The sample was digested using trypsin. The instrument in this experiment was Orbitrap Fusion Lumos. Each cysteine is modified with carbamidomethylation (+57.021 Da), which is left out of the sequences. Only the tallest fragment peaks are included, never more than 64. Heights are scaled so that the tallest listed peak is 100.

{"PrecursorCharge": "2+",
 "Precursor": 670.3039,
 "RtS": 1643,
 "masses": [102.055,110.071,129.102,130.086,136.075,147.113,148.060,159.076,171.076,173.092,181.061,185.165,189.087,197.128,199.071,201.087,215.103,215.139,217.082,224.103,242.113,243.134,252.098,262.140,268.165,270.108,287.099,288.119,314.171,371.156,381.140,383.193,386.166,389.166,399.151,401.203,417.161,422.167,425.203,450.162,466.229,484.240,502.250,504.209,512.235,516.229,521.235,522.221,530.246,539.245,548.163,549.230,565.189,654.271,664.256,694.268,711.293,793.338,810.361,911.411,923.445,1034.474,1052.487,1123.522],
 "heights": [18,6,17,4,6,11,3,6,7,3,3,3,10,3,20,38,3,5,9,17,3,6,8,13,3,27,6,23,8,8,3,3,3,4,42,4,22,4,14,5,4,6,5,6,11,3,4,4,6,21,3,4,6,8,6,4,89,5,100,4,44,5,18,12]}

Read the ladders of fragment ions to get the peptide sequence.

With m/z 670.3039 and charge 2+, the precursor has a neutral mass of 1338.593 Da.

From a start of water plus a proton (19.018), the y ions read from the C-terminal end:
y1 147.113: +128.095 = K
y2 262.140: +115.027 = D
y3 425.203: +163.063 = Y
y4 539.245: +114.042 = N
y5 654.271: +115.026 = D
y6 711.293: +57.022 = G
y7 810.361: +99.068 = V
y8 923.445: +113.084 = L/I
y9 1052.487: +129.042 = E
y10 1123.522: +71.035 = A
The whole peptide (MH+) lies 216.08 above the last y ion, matching maybe D + T, or E + S; order not shown

For the b series, read from the N-terminus and start from a proton (1.007):
b2 217.082: +216.075 = maybe D + T, or E + S; order not shown
b3 288.119: +71.037 = A
b4 417.161: +129.042 = E
b5 530.246: +113.085 = L/I

Putting the steps together: [216.075]AELVGDNYDK. This is not a full sequence. Read L as L or I.

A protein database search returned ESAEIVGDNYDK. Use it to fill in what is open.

- ES: calculated 216.075, observed 216.075
Whole peptide: calculated 1338.594 Da, measured 1338.593.

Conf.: 0.99
Fragment ions:
y1+ +K: 147.113
y2+ +D: 262.140
y3+ +Y: 425.203
y4+ +N: 539.245
y5+ +D: 654.271
y6+ +G: 711.293
y7+ +V: 810.361
y8+ +I: 923.445
y9+ +E: 1052.487
y10+ +A: 1123.522
b2+ +ES: 217.082
b3+ +A: 288.119
b4+ +E: 417.161
b5+ +I: 530.246
y1-H2O+: 129.102
y1-NH3+: 130.086
y4-H2O+: 521.235
y4-NH3+: 522.221
y6-NH3+: 694.268
y7-NH3+: 793.338
y9-H2O+: 1034.474
b2-H2O+: 199.071
b3-H2O+: 270.108
b4-H2O+: 399.151
b5-H2O+: 512.235
a1+: 102.055
a2+: 189.087
a4+: 389.166
a5+: 502.250
int(SA): 159.076
int(AE-CO): 173.092
int(AE): 201.087
int(EI-CO): 215.139
int(EI): 243.134
int(GDN): 287.099
int(AEI): 314.171
int(VGDN): 386.166
int(SAEI): 401.203
int(GDNY): 450.162
immonium Y: 136.075